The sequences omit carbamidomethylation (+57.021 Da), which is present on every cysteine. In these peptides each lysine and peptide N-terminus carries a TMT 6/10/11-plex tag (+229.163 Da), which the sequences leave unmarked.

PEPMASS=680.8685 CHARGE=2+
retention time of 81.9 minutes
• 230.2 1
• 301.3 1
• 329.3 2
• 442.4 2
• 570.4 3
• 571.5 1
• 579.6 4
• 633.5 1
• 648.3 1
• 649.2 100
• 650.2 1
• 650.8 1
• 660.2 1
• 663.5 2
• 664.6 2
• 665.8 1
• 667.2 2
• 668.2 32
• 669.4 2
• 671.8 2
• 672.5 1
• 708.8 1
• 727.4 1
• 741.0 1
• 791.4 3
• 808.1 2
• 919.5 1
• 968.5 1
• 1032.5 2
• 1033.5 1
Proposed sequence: VIQPMGM(ox)SPR (0.55); VIQPM(ox)GMSPR (0.30)
The site of the modification is ambiguous.
Protein: Chaperone Ric-8A (RIC8A, Q9NPQ8) | Protein positions: 495-504 | Measured neutral mass: 1359.722 Da
Marked peaks (best match):
• 230.2 1 "none"
• 301.3 1 "none"
• 329.3 2 "b1"
• 442.4 2 "none"
• 570.4 3 "b3"
• 571.5 1 "b3 isotope"
• 579.6 4 "none"
• 633.5 1 "none"
• 648.3 1 "none"
• 649.2 100 "none"
• 650.2 1 "none"
• 650.8 1 "none"
• 660.2 1 "none"
• 663.5 2 "none"
• 664.6 2 "none"
• 665.8 1 "none"
• 667.2 2 "none"
• 668.2 32 "none"
• 669.4 2 "none"
• 671.8 2 "none"
• 672.5 1 "none"
• 708.8 1 "none"
• 727.4 1 "none"
• 741.0 1 "none"
• 791.4 3 "y7"
• 808.1 2 "none"
• 919.5 1 "none"
• 968.5 1 "none"
• 1032.5 2 "y9"
• 1033.5 1 "y9 isotope"

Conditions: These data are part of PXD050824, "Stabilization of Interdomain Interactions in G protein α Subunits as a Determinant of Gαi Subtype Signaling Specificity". Organism of origin: Homo sapiens. The peptides come from proteins digested with trypsin. Acquired on Orbitrap Fusion with CID. Low-resolution MS/MS; allow 0.5 m/z on fragment masses.